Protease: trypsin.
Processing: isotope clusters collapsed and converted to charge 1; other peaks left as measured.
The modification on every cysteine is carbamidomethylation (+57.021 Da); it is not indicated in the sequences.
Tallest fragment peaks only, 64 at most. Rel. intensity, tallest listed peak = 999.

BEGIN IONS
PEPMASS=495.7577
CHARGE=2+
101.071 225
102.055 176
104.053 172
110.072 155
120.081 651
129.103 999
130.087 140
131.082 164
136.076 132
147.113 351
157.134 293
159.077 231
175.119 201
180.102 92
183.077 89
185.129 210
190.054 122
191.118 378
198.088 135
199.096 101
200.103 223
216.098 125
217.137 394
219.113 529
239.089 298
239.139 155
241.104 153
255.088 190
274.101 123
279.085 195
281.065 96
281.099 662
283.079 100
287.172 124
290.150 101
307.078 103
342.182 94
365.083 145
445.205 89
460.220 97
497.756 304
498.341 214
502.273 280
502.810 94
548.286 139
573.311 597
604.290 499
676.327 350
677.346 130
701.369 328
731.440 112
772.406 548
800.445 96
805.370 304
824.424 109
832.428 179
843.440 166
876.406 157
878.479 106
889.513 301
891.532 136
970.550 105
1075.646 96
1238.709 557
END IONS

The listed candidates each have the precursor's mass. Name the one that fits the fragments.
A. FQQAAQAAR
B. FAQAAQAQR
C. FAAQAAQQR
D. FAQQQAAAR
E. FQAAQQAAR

C

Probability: 0.99
Peak identities:
101.071 Imm-Q
120.081 Imm-F
175.119 y1
191.118 a2
219.113 b2
290.150 b3
502.273 y4
573.311 y5
701.369 y6
772.406 y7
843.440 y8